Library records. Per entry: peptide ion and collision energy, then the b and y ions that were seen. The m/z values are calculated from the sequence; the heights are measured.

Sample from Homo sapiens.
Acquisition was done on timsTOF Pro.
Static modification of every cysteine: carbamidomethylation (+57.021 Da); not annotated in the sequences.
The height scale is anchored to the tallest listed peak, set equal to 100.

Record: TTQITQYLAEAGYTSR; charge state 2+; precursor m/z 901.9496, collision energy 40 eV
545.29 80 b5
583.28 72 y5
783.36 83 y7
854.40 77 y8
949.50 51 b8
967.48 100 y9
1130.55 53 y10
1220.62 94 b11

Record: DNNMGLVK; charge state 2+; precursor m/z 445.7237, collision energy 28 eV
230.08 52 b2
246.18 100 y2
344.12 75 b3
359.27 46 y3
416.29 73 y4
532.18 49 b5
547.33 60 y5
661.37 58 y6

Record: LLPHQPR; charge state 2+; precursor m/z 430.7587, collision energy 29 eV
272.17 21 y2
400.23 15 y3
537.29 42 y4
634.34 100 y5
747.43 15 y6

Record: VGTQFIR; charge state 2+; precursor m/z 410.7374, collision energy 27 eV
288.20 21 y2
435.27 44 y3
563.33 27 y4
664.38 12 y5
721.40 100 y6

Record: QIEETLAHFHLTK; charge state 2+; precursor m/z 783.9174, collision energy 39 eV
361.24 59 y3
498.30 58 y4
601.28 49 b5
645.37 54 y5
714.37 63 b6
782.43 71 y6
785.40 100 b7
853.47 85 y7
966.55 81 y8
1067.60 16 y9
1196.64 36 y10